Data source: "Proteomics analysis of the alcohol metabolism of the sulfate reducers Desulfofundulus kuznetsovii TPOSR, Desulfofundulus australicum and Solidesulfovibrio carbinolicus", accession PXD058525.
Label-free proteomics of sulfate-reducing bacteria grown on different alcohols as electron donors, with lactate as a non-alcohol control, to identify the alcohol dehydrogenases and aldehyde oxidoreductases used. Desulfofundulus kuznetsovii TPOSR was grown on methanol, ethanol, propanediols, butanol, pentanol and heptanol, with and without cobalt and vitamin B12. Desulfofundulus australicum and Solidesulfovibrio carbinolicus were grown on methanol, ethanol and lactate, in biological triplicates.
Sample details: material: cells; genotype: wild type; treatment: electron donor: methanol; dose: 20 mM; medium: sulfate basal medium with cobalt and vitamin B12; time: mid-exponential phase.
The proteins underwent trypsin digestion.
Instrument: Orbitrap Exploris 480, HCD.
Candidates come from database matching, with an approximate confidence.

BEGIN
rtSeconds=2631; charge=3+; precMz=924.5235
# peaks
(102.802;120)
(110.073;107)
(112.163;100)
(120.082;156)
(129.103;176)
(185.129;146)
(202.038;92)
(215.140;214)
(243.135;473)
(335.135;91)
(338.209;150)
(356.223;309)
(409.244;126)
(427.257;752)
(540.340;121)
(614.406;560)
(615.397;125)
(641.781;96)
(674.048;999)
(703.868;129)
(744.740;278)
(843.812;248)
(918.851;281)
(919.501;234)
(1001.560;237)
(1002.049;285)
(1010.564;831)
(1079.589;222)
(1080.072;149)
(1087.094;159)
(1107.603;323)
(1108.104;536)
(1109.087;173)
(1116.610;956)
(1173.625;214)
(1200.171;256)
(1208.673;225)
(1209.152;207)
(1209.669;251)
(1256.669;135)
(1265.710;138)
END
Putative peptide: EIIALPDPVGAIESMRPRPN[Deamidated]GLLVGR
Estimated confidence: 60%
Precursor neutral mass: 2770.549 Da
Fragment assignments: 614.406 = y(6), 1010.564 = y(19)++, 1116.610 = y(21)++, 1208.673 = y(23)++, 843.812 = y(24)+++, 243.135 = b(2), 356.223 = b(3), 427.257 = b(4), 540.340 = b(5), 1079.589 = b(20)++, 1001.560 = y(19)-H2O++, 1002.049 = y(19)-NH3++, 1107.603 = y(21)-H2O++, 1108.104 = y(21)-NH3++, 1200.171 = y(23)-NH3++, 338.209 = b(3)-H2O, 409.244 = b(4)-H2O, 215.140 = a(2), 918.851 = precursor-NH3+++, 185.129 = internal-IA